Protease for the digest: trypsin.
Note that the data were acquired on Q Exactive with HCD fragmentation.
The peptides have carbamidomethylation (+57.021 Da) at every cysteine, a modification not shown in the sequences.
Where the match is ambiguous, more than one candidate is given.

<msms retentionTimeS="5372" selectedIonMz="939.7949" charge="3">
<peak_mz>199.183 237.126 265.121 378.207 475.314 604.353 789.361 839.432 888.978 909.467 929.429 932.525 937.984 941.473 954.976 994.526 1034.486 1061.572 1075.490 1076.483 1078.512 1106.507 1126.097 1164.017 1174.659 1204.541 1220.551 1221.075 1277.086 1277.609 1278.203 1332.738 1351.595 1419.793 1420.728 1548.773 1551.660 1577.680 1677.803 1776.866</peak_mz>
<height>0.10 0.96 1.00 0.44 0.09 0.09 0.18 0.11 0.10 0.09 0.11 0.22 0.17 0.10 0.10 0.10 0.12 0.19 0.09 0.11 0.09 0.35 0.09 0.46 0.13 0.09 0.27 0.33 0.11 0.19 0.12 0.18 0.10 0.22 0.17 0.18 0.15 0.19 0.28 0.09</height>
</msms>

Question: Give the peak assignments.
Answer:
- b2, 265.121
- a2, 237.126
- y21(2+), 1164.017
- b3, 378.207
- y20(2+), 1106.507
- y15, 1677.803
- y22(2+), 1220.551
- y8, 932.525
- y9, 1061.572
- y12, 1332.738
- y14, 1548.773
- y10, 1174.659
- y18(2+), 1034.486
- y15(2+), 839.432
- y16(2+), 888.978
- y5, 604.353
- y16, 1776.866

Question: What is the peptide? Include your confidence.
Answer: TYLLDGSCMVEESGTLESQLEATKR, probability 0.99